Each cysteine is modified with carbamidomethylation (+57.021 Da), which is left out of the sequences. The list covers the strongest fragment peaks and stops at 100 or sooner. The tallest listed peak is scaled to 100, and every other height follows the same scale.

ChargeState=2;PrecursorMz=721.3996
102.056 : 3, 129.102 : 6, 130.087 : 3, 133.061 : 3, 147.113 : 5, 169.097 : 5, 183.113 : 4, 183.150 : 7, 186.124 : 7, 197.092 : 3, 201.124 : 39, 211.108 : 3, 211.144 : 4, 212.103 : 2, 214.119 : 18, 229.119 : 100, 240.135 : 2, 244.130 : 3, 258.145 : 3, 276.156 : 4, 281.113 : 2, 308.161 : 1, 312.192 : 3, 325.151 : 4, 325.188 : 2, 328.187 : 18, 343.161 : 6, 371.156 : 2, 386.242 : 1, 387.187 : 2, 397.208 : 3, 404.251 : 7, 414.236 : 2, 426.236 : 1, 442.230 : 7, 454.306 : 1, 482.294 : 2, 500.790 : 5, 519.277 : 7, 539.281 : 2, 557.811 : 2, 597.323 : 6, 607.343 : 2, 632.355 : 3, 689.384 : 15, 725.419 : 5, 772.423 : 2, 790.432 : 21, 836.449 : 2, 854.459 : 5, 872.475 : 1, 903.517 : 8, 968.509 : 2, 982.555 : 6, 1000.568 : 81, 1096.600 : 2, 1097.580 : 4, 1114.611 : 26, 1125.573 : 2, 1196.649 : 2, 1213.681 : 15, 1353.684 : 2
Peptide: VEVNPLTGIDKEK
Confidence in the match: 99%
Chemical formula: C63H108N16O22
Monoisotopic mass: 1440.7824 Da
Intensity explained: 91%
Cleavages seen: 10 of 12
Ion assignments: 229.119: b2 | 1000.568: y9 | 201.124: a2 | 1114.611: y10 | 790.432: y7 | 328.187: b3 | 214.119: int. VN | 689.384: y6 | 1213.681: y11 | 903.517: y8 | 442.230: b4 | 519.277: y4 | 183.150: int. PL-CO | 404.251: y3 | 186.124: int. VN-CO | 982.555: y9-H2O | 129.102: y1-H2O | 343.161: int. EVN | 597.323: int. PLTGID | 147.113: y1 | 500.790: y9²⁺ | 1097.580: y10-NH3 | 276.156: y2 | 211.144: int. PL | 325.151: int. EVN-H2O | 211.108: b2-H2O | 258.145: y2-H2O | 130.087: y1-NH3 | 244.130: int. DK | 312.192: int. PLT | 102.056: imm E | 607.343: y11²⁺ | 1096.600: y10-H2O | 414.236: a4 | 325.188: int. NPL | 1196.649: y11-NH3 | 539.281: b5 | 557.811: y10²⁺ | 482.294: int. PLTGI | 212.103: int. NP | 772.423: y7-H2O | 387.187: int. TGID | 426.236: int. NPLT | 386.242: y3-H2O

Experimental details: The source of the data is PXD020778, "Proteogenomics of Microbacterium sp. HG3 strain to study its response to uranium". This one is from Microbacterium sp. Proteins were separated by SDS-PAGE, gel bands were excised and digested with trypsin, and peptides were analysed by nanoLC-MS/MS with a 180-min gradient on a Q Exactive HF. Sample details: strain: HG3. Digestion enzyme: trypsin. Spectra were acquired on Q Exactive HF.